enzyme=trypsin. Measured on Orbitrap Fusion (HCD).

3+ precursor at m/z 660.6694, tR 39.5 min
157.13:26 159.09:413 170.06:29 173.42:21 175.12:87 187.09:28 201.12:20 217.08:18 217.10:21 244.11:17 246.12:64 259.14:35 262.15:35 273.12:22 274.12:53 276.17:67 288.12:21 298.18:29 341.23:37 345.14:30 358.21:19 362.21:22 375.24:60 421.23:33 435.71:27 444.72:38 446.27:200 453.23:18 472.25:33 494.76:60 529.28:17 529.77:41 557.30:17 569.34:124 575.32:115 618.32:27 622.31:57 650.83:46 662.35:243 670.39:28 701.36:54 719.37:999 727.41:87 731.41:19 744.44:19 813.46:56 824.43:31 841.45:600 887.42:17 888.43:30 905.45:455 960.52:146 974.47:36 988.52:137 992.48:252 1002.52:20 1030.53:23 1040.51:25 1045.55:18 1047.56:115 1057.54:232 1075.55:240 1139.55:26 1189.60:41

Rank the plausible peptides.
ALRLDTGNFSWGSEAVTR
Assignment confidence: firm
Runners-up: none close

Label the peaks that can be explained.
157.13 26 a2
159.09 413 imm(W)
170.06 29 n/a
173.42 21 n/a
175.12 87 y1
187.09 28 n/a
201.12 20 internal-VT
217.08 18 internal-DT
217.10 21 n/a
244.11 17 internal-WG
246.12 64 internal-SW-CO
259.14 35 y2-NH3
262.15 35 n/a
273.12 22 internal-TGN
274.12 53 internal-SW
276.17 67 y2
288.12 21 internal-SEA
298.18 29 n/a
341.23 37 b3
345.14 30 internal-GSEA
358.21 19 y3-NH3
362.21 22 n/a
375.24 60 y3
421.23 33 b8(2+)
435.71 27 n/a
444.72 38 y8-NH3(2+)
446.27 200 y4
453.23 18 y8(2+)
472.25 33 n/a
494.76 60 b9(2+)
529.28 17 b10-H2O(2+)
529.77 41 b10-NH3(2+)
557.30 17 y5-H2O
569.34 124 b5
575.32 115 y5
618.32 27 n/a
622.31 57 b11-H2O(2+)
650.83 46 b12-H2O(2+)
662.35 243 y6
670.39 28 b6
701.36 54 y7-H2O
719.37 999 y7
727.41 87 b7
731.41 19 n/a
744.44 19 n/a
813.46 56 a8
824.43 31 b8-NH3
841.45 600 b8
887.42 17 n/a
888.43 30 y8-NH3
905.45 455 y8
960.52 146 a9
974.47 36 y9-H2O
988.52 137 b9
992.48 252 y9
1002.52 20 n/a
1030.53 23 n/a
1040.51 25 n/a
1045.55 18 n/a
1047.56 115 a10
1057.54 232 b10-H2O
1075.55 240 b10
1139.55 26 y10
1189.60 41 n/a

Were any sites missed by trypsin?
The missed-cleavage count is 1, with no cut after R3.

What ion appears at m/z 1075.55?
The ion observed at m/z 1075.55 is b10. It represents the first 10 residues (ALRLDTGNFS), charge 1+.